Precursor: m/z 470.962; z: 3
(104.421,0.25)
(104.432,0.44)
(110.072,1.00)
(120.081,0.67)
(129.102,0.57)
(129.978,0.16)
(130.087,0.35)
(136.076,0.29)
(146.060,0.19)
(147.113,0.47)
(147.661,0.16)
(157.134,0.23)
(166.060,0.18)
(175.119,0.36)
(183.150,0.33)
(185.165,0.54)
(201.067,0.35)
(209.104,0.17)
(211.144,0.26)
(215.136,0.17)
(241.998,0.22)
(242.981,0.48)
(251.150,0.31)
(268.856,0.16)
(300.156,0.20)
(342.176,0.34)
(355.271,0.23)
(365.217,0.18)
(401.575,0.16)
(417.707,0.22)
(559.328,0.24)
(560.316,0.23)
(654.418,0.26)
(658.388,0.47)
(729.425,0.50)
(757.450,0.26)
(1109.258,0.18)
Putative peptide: KLLPTTVVNQVAK (90%)
Mods: none; Molecular formula: C64H115N17O18; From protein: Recombination-associated protein RdgC (rdgC, Q7WKP4); Position in protein: 70-82; Protein's organism: Bordetella bronchiseptica; Measured neutral mass: 1409.864 Da; Residues the ladder does not order: K1-L3, P4-T6, N9-A12
Assignments: y1-H2O (129.102), y1-NH3 (130.087), y1 (147.113), b3 (355.271), y5 (559.328), b6 (654.418), y6 (658.388), y7 (757.450)

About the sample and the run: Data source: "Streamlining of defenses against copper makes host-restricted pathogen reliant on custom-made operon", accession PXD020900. The sample was prepared from Bordetella bronchiseptica. Recorded for this sample: material: cells; medium: Stainer-Scholte medium. Proteolytic enzyme: trypsin. The peptides were measured on Q Exactive.